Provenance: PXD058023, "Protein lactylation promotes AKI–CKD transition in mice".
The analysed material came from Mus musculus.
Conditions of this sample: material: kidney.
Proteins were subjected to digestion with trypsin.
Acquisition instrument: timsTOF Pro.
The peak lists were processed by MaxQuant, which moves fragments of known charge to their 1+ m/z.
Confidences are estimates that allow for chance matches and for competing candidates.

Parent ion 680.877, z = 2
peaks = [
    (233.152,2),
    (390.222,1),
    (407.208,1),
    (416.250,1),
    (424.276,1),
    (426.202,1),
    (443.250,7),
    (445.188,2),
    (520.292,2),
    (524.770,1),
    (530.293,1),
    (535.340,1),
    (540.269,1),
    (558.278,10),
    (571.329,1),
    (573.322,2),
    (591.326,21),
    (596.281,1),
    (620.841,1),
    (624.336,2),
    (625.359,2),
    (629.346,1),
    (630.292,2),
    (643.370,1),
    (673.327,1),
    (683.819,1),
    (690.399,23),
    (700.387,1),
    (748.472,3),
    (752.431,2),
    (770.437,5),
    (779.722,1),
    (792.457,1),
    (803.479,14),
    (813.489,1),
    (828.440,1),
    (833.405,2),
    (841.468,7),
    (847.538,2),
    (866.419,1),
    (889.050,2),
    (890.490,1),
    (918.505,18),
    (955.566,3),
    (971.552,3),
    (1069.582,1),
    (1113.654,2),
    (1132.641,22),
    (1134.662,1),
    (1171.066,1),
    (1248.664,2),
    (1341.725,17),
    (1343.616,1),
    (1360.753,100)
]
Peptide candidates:
1. LDK[+86.0368]DIVALMTR (confidence 0.90)
Chemical formula: C59H105N15O19S
Calculated monoisotopic mass: 1359.7432 Da
Species: Mus musculus
Peaks accounted for: 407.208 y3, 443.250 b3, 520.292 y4, 540.269 b4-18, 558.278 b4, 573.322 y5-18, 591.326 y5, 624.336 y10^2, 690.399 y6, 770.437 b6, 803.479 y7, 841.468 b7, 918.505 y8, 1132.641 y9, 1360.753 p